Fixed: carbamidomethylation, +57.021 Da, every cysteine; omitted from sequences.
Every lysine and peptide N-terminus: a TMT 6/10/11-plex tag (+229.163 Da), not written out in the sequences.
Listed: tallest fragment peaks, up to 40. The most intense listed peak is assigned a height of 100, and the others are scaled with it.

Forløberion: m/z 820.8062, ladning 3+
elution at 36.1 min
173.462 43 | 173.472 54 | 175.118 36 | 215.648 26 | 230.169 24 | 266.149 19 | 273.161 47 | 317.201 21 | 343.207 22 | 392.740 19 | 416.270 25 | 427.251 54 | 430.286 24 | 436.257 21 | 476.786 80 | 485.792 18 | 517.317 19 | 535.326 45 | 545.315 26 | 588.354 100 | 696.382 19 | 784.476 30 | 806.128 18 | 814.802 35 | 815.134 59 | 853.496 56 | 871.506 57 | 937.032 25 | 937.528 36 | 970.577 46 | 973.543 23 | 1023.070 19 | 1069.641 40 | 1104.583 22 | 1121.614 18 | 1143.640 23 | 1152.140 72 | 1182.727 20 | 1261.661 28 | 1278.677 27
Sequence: SVTAPVSVVISAFTLVDDVRR
Conf.: 99%
PTMs: only the fixed ones | Formula: C107[13C]4H187N28[15N]O33 | Calculated monoisotopic mass: 2459.3951 Da | Error: +0.7 ppm | Share of listed intensity explained: 64% | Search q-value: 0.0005 | Organism: Chaetomium thermophilum | Precursor neutral mass: 2459.397 Da | Order taken from the database: P5-V6, S11-F13, T14-D17, V19-R20
Peaks accounted for: 175.118 [y(1)], 430.286 [y(3)], 215.648 [y(3)^2], 545.315 [y(4)], 273.161 [y(4)^2], 973.543 [y(8)], 1278.677 [y(11)], 696.382 [y(12)^2], 937.032 [y(17)^2], 1023.070 [y(19)^2], 317.201 [b(1)], 416.270 [b(2)], 517.317 [b(3)], 588.354 [b(4)], 784.476 [b(6)], 871.506 [b(7)], 970.577 [b(8)], 1069.641 [b(9)], 1182.727 [b(10)], 1143.640 [b(20)^2], 1261.661 [y(11)-17], 853.496 [b(7)-18], 814.802 [prec-18^3], 815.134 [prec-17^3], 230.169 [cleaved tag], 937.528 [y(17)^2 M+1]

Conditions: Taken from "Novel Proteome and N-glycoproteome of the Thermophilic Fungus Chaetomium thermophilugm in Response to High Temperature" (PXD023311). The biological source of the sample is Thermochaetoides thermophila. The sample: strain: CGMCC 3.17990; material: mycelium; medium: CCM medium; time: 3 days growth; temperature: 30, 50 and 55 °C mixed in one TMT set; fraction: 16. Protein cleavage by trypsin. Setup: Q Exactive Plus, HCD.